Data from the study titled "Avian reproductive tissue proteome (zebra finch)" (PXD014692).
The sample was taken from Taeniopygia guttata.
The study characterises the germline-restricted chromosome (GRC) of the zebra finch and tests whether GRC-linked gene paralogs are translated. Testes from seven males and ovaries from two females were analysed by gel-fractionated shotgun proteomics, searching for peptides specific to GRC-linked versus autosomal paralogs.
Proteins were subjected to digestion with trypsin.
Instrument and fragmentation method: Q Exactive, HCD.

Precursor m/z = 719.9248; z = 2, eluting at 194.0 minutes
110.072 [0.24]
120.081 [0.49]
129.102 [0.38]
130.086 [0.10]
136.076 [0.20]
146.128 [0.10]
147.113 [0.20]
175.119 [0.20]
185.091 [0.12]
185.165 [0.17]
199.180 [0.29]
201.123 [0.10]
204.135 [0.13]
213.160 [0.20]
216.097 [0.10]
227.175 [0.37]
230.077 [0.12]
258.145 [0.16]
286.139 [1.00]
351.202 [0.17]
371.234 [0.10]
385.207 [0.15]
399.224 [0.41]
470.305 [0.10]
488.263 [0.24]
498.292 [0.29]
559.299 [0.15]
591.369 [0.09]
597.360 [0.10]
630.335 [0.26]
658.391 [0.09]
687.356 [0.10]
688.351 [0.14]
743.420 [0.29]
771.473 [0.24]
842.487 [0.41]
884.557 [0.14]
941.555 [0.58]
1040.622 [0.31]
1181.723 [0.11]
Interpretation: GDILVVVLAAHFGK
Chance of being right: 99%
PTMs: none
Chemical formula: C68H111N17O17
Matched intensity: 76%
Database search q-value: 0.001
Neutral mass: 1437.835 Da
Stretches of unproven order: G1-I3
Ion assignments: 110.072 [imm(H)]; 120.081 [imm(F)]; 129.102 [y1-H2O]; 130.086 [y1-NH3]; 147.113 [y1]; 185.165 [int LV-CO]; 199.180 [int IL-CO]; 204.135 [y2]; 213.160 [int LV]; 227.175 [int IL]; 258.145 [a3]; 286.139 [b3]; 351.202 [y3]; 399.224 [b4]; 488.263 [y4]; 498.292 [b5]; 559.299 [y5]; 597.360 [b6]; 630.335 [y6]; 743.420 [y7]; 842.487 [y8]; 941.555 [y9]; 1040.622 [y10]